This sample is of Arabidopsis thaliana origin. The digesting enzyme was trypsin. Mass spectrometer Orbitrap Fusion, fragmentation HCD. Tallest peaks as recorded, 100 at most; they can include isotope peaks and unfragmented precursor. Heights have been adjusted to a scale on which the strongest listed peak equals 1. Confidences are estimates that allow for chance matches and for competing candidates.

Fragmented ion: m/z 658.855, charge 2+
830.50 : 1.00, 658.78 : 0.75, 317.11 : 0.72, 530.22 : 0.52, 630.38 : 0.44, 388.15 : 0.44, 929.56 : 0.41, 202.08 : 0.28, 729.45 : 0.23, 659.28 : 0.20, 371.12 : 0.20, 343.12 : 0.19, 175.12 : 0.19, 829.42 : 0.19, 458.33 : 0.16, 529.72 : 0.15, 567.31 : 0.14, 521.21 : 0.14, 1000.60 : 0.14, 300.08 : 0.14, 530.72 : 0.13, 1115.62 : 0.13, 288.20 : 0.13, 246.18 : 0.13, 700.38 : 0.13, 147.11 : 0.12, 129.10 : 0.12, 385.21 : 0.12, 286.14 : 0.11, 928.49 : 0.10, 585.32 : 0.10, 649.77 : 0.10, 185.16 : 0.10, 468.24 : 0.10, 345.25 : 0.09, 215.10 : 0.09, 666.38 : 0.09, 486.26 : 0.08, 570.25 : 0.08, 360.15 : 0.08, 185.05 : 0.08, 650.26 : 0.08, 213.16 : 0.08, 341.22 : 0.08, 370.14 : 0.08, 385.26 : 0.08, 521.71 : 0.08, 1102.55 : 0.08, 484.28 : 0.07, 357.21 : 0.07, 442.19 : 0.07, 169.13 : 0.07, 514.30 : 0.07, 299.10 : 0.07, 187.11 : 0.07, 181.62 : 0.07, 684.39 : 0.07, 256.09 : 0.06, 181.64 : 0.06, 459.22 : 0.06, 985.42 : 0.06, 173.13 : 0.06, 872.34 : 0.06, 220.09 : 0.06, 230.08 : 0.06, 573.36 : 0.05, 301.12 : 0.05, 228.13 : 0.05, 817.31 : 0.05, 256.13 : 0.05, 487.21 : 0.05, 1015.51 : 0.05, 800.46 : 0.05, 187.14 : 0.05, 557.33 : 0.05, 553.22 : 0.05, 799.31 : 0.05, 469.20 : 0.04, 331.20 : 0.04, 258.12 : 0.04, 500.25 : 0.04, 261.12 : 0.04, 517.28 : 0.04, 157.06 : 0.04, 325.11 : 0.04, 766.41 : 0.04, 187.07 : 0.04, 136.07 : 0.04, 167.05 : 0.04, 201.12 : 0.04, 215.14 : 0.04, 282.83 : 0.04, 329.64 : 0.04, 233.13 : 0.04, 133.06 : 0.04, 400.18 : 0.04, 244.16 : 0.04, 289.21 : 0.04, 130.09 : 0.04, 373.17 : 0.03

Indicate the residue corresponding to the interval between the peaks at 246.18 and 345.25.
The gap amounts to 99.07; the matching residue is valine (V) at residue mass 99.07.

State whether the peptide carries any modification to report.
No, none.

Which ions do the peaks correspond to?
y1-H2O 129.10
y1-NH3 130.09
y1 147.11
int. VT-CO 173.13
b2-NH3 185.05
int. LV-CO 185.16
int. DA 187.07
int. VT 201.12
b2 202.08
int. LV 213.16
int. ND 230.08
y2 246.18
int. DAV 286.14
b3-H2O 299.10
b3-NH3 300.08
int. NDA 301.12
b3 317.11
y3 345.25
int. VTVG 357.21
a4 360.15
b4-H2O 370.14
b4-NH3 371.12
int. TVGD 373.17
int. VGDL 385.21
b4 388.15
y4 458.33
a5 459.22
b5-H2O 469.20
b5 487.21
b6-H2O 570.25
y5 573.36
y6 630.38
y7 729.45
y8 830.50
y9 929.56
y10 1000.60
y11 1115.62

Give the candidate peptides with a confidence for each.
SNDAVTVGDLVVK (prob. 99%)

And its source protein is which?
Aspartic proteinase A1 (APA1, O65390), residues 154 to 166 (other genes whose proteins hold it: 4).

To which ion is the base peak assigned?
You are looking at y8 at m/z 830.50, which corresponds to the last 8 residues (TVGDLVVK), charge 1+.

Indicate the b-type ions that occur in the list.
b2, b3, b4 and b5.